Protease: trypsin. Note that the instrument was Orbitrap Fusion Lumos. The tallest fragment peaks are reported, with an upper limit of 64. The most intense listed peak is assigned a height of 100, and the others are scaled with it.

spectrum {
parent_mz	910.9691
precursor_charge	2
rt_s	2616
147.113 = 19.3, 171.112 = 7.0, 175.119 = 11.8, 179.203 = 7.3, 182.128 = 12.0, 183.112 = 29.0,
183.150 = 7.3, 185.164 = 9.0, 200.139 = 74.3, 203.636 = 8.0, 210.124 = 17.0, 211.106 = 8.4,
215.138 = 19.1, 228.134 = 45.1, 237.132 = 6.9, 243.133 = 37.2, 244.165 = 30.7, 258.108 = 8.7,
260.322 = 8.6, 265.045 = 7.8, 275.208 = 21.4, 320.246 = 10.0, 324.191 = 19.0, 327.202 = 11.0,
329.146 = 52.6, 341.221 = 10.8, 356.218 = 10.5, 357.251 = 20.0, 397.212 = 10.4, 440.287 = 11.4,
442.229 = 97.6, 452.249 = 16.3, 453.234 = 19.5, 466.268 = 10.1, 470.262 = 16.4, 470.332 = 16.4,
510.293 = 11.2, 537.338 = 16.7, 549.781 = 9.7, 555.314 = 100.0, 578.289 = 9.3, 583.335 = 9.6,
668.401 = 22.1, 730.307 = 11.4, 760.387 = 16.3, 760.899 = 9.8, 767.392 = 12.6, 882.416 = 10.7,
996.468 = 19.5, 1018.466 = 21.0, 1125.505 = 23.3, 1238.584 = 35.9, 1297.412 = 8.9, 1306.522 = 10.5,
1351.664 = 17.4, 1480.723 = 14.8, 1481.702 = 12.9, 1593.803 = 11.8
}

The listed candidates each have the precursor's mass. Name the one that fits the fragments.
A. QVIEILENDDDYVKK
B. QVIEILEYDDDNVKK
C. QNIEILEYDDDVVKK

Answer: A (QVIEILENDDDYVKK).

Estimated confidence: 99%
Fragment assignments:
  147.113 y1
  200.139 a2
  210.124 b2-H2O
  211.106 b2-NH3
  215.138 int(IE-CO)
  228.134 b2
  243.133 int(IE)
  275.208 y2
  324.191 b3-NH3
  341.221 b3
  356.218 int(IEI)
  357.251 y3-NH3
  452.249 b4-H2O
  453.234 b4-NH3
  470.262 b4
  537.338 y4
  583.335 b5
  767.392 y6
  882.416 y7
  996.468 y8
  1125.505 y9
  1238.584 y10
  1351.664 y11
  1480.723 y12
  1593.803 y13